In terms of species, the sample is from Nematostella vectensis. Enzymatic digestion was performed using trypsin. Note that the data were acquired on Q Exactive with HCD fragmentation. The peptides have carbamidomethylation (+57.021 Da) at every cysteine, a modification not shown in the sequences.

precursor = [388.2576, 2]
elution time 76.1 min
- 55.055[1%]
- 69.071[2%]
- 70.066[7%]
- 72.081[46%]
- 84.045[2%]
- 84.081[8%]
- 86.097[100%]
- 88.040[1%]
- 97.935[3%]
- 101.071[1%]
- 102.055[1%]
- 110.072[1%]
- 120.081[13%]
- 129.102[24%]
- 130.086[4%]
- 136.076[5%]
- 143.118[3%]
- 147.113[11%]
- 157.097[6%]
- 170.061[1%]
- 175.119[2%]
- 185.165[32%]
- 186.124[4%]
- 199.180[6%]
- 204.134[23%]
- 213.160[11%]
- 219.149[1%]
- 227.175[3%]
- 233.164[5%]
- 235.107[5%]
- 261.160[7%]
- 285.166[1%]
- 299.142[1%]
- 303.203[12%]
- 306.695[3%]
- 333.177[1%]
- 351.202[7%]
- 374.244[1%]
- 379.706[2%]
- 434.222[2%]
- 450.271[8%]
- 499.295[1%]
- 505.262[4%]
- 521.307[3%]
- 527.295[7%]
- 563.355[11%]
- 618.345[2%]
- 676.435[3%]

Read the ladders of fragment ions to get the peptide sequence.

Neutral precursor mass: 774.501 Da, from m/z 388.2576 at charge 2+.

y series, read from the C-terminus, beginning at water plus a proton (19.018):
y1 147.113: +128.095 = K
y2 204.134: +57.021 = G
y3 303.203: +99.069 = V
y4 450.271: +147.068 = F
y5 563.355: +113.084 = L/I
y6 676.435: +113.080 = L/I
MH+ exceeds the last y ion by 99.07, corresponding to V

The peptide in the match is VLIFVGK, at 774.500 Da by calculation. Telling L from I takes more than these masses.

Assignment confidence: 0.99
Annotated peaks:
72.081: V immonium
84.081: K-NH3 immonium
86.097: L/I immonium
120.081: F immonium
129.102: y1-H2O
130.086: y1-NH3
147.113: y1
157.097: int(VG)
185.165: a2
186.124: y2-H2O
199.180: int(LI-CO)
204.134: y2
213.160: b2
227.175: int(LI)
233.164: int(IF-CO)
261.160: int(IF)
303.203: y3
374.244: int(LIF)
450.271: y4
563.355: y5
676.435: y6